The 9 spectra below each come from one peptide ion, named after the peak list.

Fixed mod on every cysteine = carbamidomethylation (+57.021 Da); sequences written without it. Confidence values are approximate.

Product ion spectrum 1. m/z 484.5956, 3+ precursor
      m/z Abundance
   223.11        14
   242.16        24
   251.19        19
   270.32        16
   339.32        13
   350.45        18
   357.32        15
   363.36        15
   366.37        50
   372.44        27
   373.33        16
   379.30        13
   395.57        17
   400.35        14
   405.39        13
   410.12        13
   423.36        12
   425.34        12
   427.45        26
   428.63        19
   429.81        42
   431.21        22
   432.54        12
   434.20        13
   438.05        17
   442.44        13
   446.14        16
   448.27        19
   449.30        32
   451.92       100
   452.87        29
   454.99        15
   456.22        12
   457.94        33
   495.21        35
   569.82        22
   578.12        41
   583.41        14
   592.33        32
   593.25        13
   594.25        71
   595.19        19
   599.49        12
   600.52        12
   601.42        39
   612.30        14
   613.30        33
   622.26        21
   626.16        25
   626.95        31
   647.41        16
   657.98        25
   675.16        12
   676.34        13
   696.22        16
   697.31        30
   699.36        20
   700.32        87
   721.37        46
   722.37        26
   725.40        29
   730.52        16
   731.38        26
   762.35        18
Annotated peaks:
| m/z | ion |
|---|---|
| 223.11 | a2 |
| 251.19 | b2 |
| 366.37 | y6++ |
| 429.81 | b7++ |
| 495.21 | y4 |
| 594.25 | y5 |
| 595.19 | y5 isotope |
| 601.42 | y10++ |
| 622.26 | b5 |
| 657.98 | y11++ |
| 721.37 | b6 |
| 722.37 | b6 isotope |
| 731.38 | y6 |
First choice: HLEEIVHVEQGR[Label:13C(6)]
Posterior probability: 0.99
Lower-ranked matches: n/a
Formula: C56[13C]6H100N20O20
Precursor error: +1.8 ppm

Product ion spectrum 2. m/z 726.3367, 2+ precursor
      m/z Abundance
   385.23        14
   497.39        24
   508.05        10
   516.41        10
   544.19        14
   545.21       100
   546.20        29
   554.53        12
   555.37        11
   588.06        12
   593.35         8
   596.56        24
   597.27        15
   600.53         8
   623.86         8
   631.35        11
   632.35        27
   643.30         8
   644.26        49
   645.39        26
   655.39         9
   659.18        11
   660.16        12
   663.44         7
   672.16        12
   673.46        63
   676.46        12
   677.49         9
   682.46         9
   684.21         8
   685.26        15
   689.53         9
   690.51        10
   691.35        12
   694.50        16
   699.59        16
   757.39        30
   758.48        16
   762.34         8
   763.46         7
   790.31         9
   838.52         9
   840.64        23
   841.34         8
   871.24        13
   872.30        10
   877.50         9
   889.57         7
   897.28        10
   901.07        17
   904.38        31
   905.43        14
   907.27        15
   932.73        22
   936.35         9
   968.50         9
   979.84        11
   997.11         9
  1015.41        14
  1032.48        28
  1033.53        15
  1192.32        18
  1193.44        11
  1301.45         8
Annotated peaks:
| m/z | ion |
|---|---|
| 385.23 | y3 |
| 545.21 | y4 |
| 546.20 | y4 isotope |
| 632.35 | y10++ |
| 644.26 | y5 |
| 645.39 | y5 isotope |
| 757.39 | y6 |
| 758.48 | y6 isotope |
| 790.31 | b7-H2O |
| 904.38 | y7 |
| 905.43 | y7 isotope |
| 907.27 | b8 |
| 1015.41 | y8-NH3 |
| 1032.48 | y8 |
| 1033.53 | y8 isotope |
| 1301.45 | b11 |
First choice: STACQM[Oxidation]LVCYAK[Label:2H(4)]
Posterior probability: 0.99
Lower-ranked matches: n/a
Formula: C59H94[2H]4N16O20S3
Precursor error: +2.2 ppm

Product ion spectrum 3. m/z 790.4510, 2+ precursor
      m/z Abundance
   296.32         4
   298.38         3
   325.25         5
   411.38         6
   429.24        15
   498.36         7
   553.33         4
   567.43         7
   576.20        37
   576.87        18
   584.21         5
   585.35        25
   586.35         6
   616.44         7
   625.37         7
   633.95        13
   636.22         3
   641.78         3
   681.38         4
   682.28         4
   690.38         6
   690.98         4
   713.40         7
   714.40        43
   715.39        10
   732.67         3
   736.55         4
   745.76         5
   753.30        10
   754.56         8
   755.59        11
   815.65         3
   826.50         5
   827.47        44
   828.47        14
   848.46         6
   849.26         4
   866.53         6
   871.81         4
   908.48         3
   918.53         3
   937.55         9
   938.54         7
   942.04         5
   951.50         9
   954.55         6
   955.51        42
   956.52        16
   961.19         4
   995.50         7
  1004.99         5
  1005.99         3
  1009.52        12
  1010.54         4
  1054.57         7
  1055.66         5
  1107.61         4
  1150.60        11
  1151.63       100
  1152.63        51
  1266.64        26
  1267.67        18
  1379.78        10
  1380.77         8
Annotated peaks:
| m/z | ion |
|---|---|
| 296.32 | b3-H2O |
| 411.38 | y3 |
| 429.24 | b4 |
| 576.20 | y10++ |
| 585.35 | y5 |
| 586.35 | y5 isotope |
| 625.37 | b6 |
| 633.95 | y11++ |
| 690.38 | y12++ |
| 714.40 | y6 |
| 715.39 | y6 isotope |
| 753.30 | b7 |
| 827.47 | y7 |
| 828.47 | y7 isotope |
| 848.46 | b8-H2O |
| 866.53 | b8 |
| 937.55 | y8-H2O |
| 955.51 | y8 |
| 956.52 | y8 isotope |
| 995.50 | b9 |
| 1151.63 | y10 |
| 1152.63 | y10 isotope |
| 1266.64 | y11 |
| 1267.67 | y11 isotope |
| 1379.78 | y12 |
| 1380.77 | y12 isotope |
First choice: VTLDPVQLESSLLR[Label:13C(6)15N(4)]
Posterior probability: 0.99
Lower-ranked matches: n/a
Formula: C63[13C]6H120N14[15N]4O23
Precursor error: +1.1 ppm

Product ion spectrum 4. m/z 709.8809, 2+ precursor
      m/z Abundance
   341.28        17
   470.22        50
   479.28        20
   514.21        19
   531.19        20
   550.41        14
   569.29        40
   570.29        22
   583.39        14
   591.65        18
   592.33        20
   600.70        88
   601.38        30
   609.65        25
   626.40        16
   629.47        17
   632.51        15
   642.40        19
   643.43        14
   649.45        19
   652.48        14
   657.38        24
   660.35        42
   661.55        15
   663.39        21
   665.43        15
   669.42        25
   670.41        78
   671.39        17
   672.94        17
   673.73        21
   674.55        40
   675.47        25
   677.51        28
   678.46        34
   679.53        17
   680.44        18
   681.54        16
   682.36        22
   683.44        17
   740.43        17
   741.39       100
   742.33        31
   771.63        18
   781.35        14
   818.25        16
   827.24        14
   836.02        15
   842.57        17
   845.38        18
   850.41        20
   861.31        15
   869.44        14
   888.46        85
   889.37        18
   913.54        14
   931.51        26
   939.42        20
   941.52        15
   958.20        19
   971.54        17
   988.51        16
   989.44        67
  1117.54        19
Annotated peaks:
| m/z | ion |
|---|---|
| 341.28 | y3 |
| 470.22 | y4 |
| 514.21 | b5-NH3 |
| 531.19 | b5 |
| 569.29 | y5 |
| 660.35 | b6-H2O |
| 670.41 | y6 |
| 671.39 | y6 isotope |
| 678.46 | b6 |
| 679.53 | b6 isotope |
| 741.39 | y7 |
| 742.33 | y7 isotope |
| 850.41 | b8 |
| 888.46 | y8 |
| 889.37 | y8 isotope |
| 931.51 | b9-H2O |
| 971.54 | y9-H2O |
| 989.44 | y9 |
| 1117.54 | y10 |
First choice: SLTQTFATVEVGR[Label:13C(6)15N(4)]
Posterior probability: 0.99
Lower-ranked matches: n/a
Formula: C55[13C]6H101N13[15N]4O21
Precursor error: +2.2 ppm

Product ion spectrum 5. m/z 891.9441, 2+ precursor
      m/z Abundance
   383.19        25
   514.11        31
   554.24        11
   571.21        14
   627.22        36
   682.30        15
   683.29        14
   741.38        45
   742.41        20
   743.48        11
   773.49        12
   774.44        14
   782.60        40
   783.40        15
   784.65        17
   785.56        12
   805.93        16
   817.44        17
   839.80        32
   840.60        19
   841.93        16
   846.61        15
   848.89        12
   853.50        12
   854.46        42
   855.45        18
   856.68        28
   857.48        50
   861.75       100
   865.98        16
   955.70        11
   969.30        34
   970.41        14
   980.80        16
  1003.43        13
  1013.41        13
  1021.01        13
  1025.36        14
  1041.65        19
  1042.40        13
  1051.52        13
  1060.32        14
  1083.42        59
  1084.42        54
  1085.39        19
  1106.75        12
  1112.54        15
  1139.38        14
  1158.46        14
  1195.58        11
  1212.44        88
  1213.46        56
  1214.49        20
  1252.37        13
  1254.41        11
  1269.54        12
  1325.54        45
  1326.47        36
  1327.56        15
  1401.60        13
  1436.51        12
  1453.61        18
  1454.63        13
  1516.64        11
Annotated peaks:
| m/z | ion |
|---|---|
| 383.19 | y3 |
| 514.11 | y4 |
| 571.21 | b5 |
| 627.22 | y5 |
| 741.38 | y6 |
| 742.41 | y6 isotope |
| 854.46 | y7 |
| 855.45 | y7 isotope |
| 969.30 | y8 |
| 970.41 | y8 isotope |
| 1025.36 | b9-NH3 |
| 1083.42 | y9 |
| 1139.38 | b10-NH3 |
| 1212.44 | y10 |
| 1213.46 | y10 isotope |
| 1252.37 | b11-NH3 |
| 1269.54 | b11 |
| 1325.54 | y11 |
| 1326.47 | y11 isotope |
| 1453.61 | y12 |
| 1454.63 | y12 isotope |
First choice: SNQQLENDLNLMDIK[Label:13C(6)15N(2)]
Posterior probability: 0.99
Lower-ranked matches: n/a
Formula: C67[13C]6H123N19[15N]2O28S
Precursor error: +1.5 ppm

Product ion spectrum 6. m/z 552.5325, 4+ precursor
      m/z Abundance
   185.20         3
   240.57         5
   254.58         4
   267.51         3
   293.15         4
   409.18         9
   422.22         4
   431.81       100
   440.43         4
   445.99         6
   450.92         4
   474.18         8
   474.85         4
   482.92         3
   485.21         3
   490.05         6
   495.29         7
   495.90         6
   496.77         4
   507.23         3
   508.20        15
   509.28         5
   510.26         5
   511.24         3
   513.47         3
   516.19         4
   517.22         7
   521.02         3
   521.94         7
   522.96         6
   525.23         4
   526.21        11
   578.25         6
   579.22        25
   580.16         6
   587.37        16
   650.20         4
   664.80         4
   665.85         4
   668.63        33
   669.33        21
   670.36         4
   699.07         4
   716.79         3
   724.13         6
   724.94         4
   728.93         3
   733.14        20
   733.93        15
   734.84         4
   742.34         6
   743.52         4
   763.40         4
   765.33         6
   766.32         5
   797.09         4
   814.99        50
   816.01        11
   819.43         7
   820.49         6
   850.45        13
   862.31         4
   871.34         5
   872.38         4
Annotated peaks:
| m/z | ion |
|---|---|
| 185.20 | y1 |
| 409.18 | b3 |
| 508.20 | b4 |
| 509.28 | b4 isotope |
| 579.22 | b5 |
| 580.16 | b5 isotope |
| 587.37 | y9++ |
| 650.20 | y5 |
| 668.63 | y10++ |
| 733.14 | y11++ |
| 742.34 | b6 |
| 763.40 | y6 |
| 814.99 | y12++ |
| 850.45 | y13++ |
| 871.34 | b7 |
First choice: R[Label:13C(6)15N(4)]QNVAYEYLCHLEEAK[Label:13C(6)15N(2)]R[Label:13C(6)15N(4)]
Posterior probability: 0.99
Lower-ranked matches: n/a
Formula: C76[13C]18H147N19[15N]10O29S
Precursor error: +2.8 ppm

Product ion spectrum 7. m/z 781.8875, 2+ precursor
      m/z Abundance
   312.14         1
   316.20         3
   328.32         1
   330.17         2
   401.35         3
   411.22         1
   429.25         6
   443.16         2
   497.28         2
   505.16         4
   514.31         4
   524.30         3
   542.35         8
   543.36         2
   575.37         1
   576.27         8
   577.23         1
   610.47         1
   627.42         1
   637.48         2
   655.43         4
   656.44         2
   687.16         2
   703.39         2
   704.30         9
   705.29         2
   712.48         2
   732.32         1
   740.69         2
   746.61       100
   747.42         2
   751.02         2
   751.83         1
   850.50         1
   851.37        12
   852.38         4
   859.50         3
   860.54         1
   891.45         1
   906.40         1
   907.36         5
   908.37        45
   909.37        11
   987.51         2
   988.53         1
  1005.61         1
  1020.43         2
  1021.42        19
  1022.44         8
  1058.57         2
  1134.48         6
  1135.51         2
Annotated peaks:
| m/z | ion |
|---|---|
| 401.35 | a4 |
| 429.25 | b4 |
| 505.16 | y3 |
| 514.31 | a5 |
| 524.30 | b5-H2O |
| 542.35 | b5 |
| 543.36 | b5 isotope |
| 576.27 | y4 |
| 577.23 | y4 isotope |
| 637.48 | b6-H2O |
| 655.43 | b6 |
| 656.44 | b6 isotope |
| 704.30 | y5 |
| 705.29 | y5 isotope |
| 712.48 | b7 |
| 851.37 | y6 |
| 852.38 | y6 isotope |
| 859.50 | b8 |
| 860.54 | b8 isotope |
| 908.37 | y7 |
| 909.37 | y7 isotope |
| 1021.42 | y8 |
| 1022.44 | y8 isotope |
| 1134.48 | y9 |
| 1135.51 | y9 isotope |
First choice: ITDVIIGFQACCR[Label:13C(6)15N(4)]
Posterior probability: 0.99
Lower-ranked matches: n/a
Formula: C60[13C]6H109N15[15N]4O20S2
Precursor error: -1.0 ppm

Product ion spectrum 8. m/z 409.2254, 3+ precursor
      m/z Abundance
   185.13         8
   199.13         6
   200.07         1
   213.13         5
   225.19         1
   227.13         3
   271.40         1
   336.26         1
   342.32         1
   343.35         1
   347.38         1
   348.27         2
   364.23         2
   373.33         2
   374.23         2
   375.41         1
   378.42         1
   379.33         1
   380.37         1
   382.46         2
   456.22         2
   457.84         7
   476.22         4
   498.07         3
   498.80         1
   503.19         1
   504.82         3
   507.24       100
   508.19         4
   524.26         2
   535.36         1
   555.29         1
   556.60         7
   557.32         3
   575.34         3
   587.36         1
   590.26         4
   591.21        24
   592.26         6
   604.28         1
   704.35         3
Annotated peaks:
| m/z | ion |
|---|---|
| 185.13 | y1 |
| 213.13 | b2 |
| 457.84 | y7++ |
| 476.22 | y3 |
| 507.24 | y8++ |
| 575.34 | y4 |
First choice: LVVDSHVQYR[Label:13C(6)15N(4)]
Posterior probability: 0.99
Lower-ranked matches: n/a
Formula: C48[13C]6H86N12[15N]4O16
Precursor error: +4.3 ppm

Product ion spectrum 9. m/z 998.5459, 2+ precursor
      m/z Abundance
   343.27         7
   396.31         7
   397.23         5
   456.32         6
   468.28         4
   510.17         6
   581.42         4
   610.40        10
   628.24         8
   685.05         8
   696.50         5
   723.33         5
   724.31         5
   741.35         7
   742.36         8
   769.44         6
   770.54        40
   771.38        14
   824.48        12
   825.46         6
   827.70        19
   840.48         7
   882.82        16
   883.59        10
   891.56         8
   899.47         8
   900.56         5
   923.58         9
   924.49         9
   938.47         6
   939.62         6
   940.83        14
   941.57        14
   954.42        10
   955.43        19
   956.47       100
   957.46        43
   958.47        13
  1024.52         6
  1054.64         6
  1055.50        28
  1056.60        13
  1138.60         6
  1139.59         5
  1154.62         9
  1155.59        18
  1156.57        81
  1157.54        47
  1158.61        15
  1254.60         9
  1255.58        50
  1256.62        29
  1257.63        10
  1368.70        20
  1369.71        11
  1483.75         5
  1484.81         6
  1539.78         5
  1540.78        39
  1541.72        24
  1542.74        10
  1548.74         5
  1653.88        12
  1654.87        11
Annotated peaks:
| m/z | ion |
|---|---|
| 343.27 | b3 |
| 456.32 | b4 |
| 610.40 | y5 |
| 628.24 | b6 |
| 685.05 | y12++ |
| 723.33 | b7-H2O |
| 741.35 | b7 |
| 742.36 | y13++ |
| 770.54 | y6 |
| 771.38 | y6 isotope |
| 827.70 | y15++ |
| 840.48 | b8 |
| 891.56 | y16++ |
| 899.47 | y7 |
| 900.56 | y7 isotope |
| 923.58 | b17++ |
| 924.49 | b9-NH3 |
| 938.47 | y8-H2O |
| 940.83 | y17++ |
| 956.47 | y8 |
| 957.46 | y8 isotope |
| 1055.50 | y9 |
| 1056.60 | y9 isotope |
| 1138.60 | y10-H2O |
| 1156.57 | y10 |
| 1157.54 | y10 isotope |
| 1255.58 | y11 |
| 1256.62 | y11 isotope |
| 1368.70 | y12 |
| 1369.71 | y12 isotope |
| 1483.75 | y13 |
| 1540.78 | y14 |
| 1541.72 | y14 isotope |
| 1548.74 | b14 |
| 1653.88 | y15 |
| 1654.87 | y15 isotope |
First choice: DVQIGDIVTVGECR[Label:13C(6)]PLSK[Label:2H(4)]
Posterior probability: 0.99
Lower-ranked matches: n/a
Formula: C78[13C]6H140[2H]4N24O29S
Precursor error: +3.4 ppm

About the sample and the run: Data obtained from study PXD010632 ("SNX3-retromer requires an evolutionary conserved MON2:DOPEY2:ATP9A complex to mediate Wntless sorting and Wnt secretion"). The origin of the sample is Homo sapiens. Recorded for this sample: strain: RPE-1; material: cell lysate; extract: GFP nanotrap immunoprecipitation; silac channels: GFP (light), GFP-SNX3 (medium), GFP-SNX12 (heavy). Cleavage enzyme: trypsin. Fragmentation: CID; instrument: LTQ Orbitrap Velos. Fragments were measured at unit resolution, so match them within 0.5 m/z.